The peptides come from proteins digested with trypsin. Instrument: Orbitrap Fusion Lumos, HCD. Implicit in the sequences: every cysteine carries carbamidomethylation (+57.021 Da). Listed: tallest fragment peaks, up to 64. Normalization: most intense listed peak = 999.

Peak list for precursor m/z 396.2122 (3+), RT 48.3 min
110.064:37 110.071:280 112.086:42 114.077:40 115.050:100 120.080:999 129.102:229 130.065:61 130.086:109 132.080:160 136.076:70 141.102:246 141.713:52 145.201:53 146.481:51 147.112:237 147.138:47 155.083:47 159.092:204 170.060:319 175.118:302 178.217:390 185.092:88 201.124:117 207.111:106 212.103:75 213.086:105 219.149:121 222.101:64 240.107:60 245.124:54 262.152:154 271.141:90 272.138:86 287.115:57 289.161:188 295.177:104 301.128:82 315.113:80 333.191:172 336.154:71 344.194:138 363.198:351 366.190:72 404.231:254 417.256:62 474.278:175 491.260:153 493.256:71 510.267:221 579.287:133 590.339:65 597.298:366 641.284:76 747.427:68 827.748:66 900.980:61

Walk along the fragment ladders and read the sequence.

With a charge of 3+, the precursor at m/z 396.2122 amounts to 1185.615 Da as a neutral molecule.

y ions, from the C-terminus, starting at water plus a proton (19.018):
y1 175.118: +156.100 = R
y2 262.152: +87.034 = S
y3 363.198: +101.046 = T
y4 510.267: +147.069 = F
y5 597.298: +87.031 = S
Gap between the last y ion and the whole peptide (MH+): 589.32 = an open gap

The b ladder begins at 1.007 (a proton) and is read from the N-terminus:
b ion 344.194: +343.187 = an open gap
b ion 491.260: +147.066 = F

From b 491.260, y 597.298 and the neutral mass: 99.07 = V

Putting the steps together: <343.187>FVSFTSR. This is not a full sequence.

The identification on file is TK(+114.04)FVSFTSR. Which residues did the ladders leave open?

The gap of 343.187 is TK(+114.04), calculated 343.186.
Its calculated mass is 1185.614 Da, and the precursor gives 1185.615.

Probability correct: 99%
Annotation: 112.09 [imm. R-NH3] | 120.08 [imm. F] | 175.12 [y1] | 245.12 [y2-NH3] | 262.15 [y2] | 336.15 [internal-SFT] | 344.19 [b2] | 363.20 [y3] | 491.26 [b3] | 510.27 [y4] | 579.29 [y5-H2O] | 597.30 [y5]